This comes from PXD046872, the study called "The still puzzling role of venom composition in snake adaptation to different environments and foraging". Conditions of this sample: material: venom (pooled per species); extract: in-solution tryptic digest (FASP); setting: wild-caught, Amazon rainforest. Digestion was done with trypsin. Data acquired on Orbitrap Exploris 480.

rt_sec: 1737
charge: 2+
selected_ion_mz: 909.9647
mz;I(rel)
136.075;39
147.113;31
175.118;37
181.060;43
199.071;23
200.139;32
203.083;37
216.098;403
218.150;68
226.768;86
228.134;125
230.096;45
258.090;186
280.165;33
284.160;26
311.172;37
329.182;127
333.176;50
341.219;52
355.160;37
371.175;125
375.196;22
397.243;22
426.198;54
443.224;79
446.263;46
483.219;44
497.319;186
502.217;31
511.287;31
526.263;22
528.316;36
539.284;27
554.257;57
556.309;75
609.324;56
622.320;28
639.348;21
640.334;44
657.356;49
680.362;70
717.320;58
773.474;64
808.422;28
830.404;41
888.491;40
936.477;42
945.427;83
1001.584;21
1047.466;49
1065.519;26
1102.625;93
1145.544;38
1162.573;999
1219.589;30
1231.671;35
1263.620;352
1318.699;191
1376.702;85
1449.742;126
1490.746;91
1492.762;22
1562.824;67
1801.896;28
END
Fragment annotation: imm(Y) = 136.075, y1 = 147.113, b2-NH3 = 199.071, y2-H2O = 200.139, b2 = 216.098, y2 = 218.150, int. LN = 228.134, b3-H2O = 311.172, b3 = 329.182, y3 = 333.176, int. LNL = 341.219, int. PEQ = 355.160, b4-NH3 = 426.198, b4 = 443.224, y4 = 446.263, int. PEQQ = 483.219, a5 = 528.316, b5-NH3 = 539.284, int. PEQQA = 554.257, b5 = 556.309, y5 = 609.324, b6-H2O = 639.348, b6-NH3 = 640.334, b6 = 657.356, y6 = 680.362, int. PEQQAY = 717.320, y7 = 808.422, y8 = 936.477, y9 = 1065.519, y10-NH3 = 1145.544, y10 = 1162.573, y11 = 1263.620, y12 = 1376.702, y13 = 1490.746
Plausible peptides:
1. SQLNLTPEQQAYLDAK, probability 99%
Molecular formula: C79H127N21O28; Monoisotopic mass: 1817.9159 Da; Precursor mass error: -0.6 ppm; Cleavages seen: 14 of 15; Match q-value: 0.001; Specificity: one end was not made by the enzyme; Residues the ladder does not order: S1-Q2